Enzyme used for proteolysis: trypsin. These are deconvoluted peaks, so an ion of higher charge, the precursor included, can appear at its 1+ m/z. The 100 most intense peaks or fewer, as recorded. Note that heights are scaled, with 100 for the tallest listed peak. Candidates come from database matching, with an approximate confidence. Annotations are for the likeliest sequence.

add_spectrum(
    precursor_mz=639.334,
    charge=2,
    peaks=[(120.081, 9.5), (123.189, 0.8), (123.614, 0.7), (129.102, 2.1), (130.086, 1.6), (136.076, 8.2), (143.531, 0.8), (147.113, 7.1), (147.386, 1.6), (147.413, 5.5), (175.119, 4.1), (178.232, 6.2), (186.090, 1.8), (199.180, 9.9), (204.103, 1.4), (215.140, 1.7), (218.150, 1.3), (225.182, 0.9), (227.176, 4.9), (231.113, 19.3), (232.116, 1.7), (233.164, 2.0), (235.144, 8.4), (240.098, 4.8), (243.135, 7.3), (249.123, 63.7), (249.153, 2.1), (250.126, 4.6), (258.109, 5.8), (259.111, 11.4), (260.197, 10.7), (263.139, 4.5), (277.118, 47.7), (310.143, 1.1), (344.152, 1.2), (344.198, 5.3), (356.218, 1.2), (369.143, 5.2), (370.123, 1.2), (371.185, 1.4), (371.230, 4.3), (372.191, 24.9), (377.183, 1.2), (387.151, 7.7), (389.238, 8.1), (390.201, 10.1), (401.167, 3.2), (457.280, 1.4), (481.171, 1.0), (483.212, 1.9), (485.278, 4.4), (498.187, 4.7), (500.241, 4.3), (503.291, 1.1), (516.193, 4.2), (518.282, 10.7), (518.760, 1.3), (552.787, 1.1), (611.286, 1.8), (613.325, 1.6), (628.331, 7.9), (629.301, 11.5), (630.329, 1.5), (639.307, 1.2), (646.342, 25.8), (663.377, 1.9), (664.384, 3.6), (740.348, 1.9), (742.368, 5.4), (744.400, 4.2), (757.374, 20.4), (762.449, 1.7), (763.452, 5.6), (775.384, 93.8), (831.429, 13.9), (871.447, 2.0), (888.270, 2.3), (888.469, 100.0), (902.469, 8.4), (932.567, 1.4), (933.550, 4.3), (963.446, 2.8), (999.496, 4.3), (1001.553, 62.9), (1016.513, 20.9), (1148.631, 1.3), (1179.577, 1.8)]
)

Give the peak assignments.
147.113: y1 +K, 260.197: y2 +L, 389.238: y3 +E, 518.282: y4 +E, 646.342: y5 +Q, 775.384: y6 +E, 888.469: y7 +L, 1001.553: y8 +L, 1148.631: y9 +F, 277.118: b2 +EF, 390.201: b3 +L, 503.291: b4 +L, 129.102: y1-H2O, 130.086: y1-NH3, 371.230: y3-H2O, 628.331: y5-H2O, 757.374: y6-H2O, 871.447: y7-NH3, 259.111: b2-H2O, 372.191: b3-H2O, 485.278: b4-H2O, 249.123: a2, 630.329: precursor-H2O^2, 199.180: LL-CO internal, 215.140: LE-CO internal, 227.176: LL internal, 240.098: EQ-H2O internal, 243.135: LE internal, 258.109: EQ internal, 356.218: LLE internal, 369.143: EQE-H2O internal, 387.151: EQE internal, 516.193: EQEE internal, 120.081: Imm-F, 250.126: a2 iso1

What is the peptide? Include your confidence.
EFLLEQEELK
Conf.: 99%

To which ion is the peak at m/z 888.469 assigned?
Identity of m/z 888.469: y7 - the last 7 residues (LEQEELK), charge 1+.

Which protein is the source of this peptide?
LDLR chaperone boca (LOC118269373, A0A2H1WZX3, Spodoptera frugiperda), residues 152 to 161; the same sequence is also encoded elsewhere (other genes: 1).

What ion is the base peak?
m/z 888.469 is identified as y7, representing the last 7 residues (LEQEELK), charge 1+.